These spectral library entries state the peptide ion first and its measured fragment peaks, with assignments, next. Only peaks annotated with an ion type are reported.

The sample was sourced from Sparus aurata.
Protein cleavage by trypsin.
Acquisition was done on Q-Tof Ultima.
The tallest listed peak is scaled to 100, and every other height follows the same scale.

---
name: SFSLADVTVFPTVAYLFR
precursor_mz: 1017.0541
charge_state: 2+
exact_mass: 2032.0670
data:
  175.124: 6.8  # y1
  235.112: 22.0  # b2
  304.138: 42.5  # b3-H2O
  334.183: 7.5  # int(VAY)
  387.195: 24.2  # int(SLAD)
  415.221: 6.8  # int(DVTV)
  418.239: 7.6  # y3-NH3
  435.267: 9.7  # y3
  488.261: 11.3  # b5-H2O
  581.302: 8.6  # y4-NH3
  603.288: 16.6  # b6-H2O
  621.302: 7.8  # b6
  669.370: 16.1  # y5
  698.391: 6.4  # y12-NH3²⁺
  768.446: 9.2  # y6
  803.395: 6.6  # b8-H2O
  869.494: 6.4  # y7
  948.529: 6.8  # y8-H2O
  966.552: 81.6  # y8
  1096.581: 7.6  # y9-NH3
  1113.628: 100.0  # y9
  1212.697: 41.4  # y10
  1313.743: 77.5  # y11
  1412.815: 24.3  # y12
  1598.816: 13.8  # b15
ID confidence: 99%

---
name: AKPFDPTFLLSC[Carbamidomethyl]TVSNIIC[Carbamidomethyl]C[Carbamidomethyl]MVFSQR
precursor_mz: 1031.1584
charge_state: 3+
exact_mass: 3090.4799
data:
  175.118: 5.2  # y1
  200.140: 6.6  # b2
  303.180: 8.3  # y2
  360.158: 31.1  # int(PFD)
  390.211: 32.1  # y3
  452.114: 12.2  # int(C[Carbamidomethyl]C[Carbamidomethyl]M)
  459.263: 13.9  # int(PTFL)
  520.252: 9.2  # y4-NH3
  537.284: 62.6  # y4
  559.292: 15.5  # b5
  636.342: 26.8  # y5
  689.344: 8.8  # b12²⁺
  767.396: 17.2  # y6
  904.452: 16.8  # b8
  1087.462: 94.6  # y8
  1130.608: 16.8  # b10
  1200.538: 100.0  # y9
  1217.635: 16.7  # b11
  1313.614: 18.0  # y10
  1427.683: 23.7  # y11
ID confidence: 99%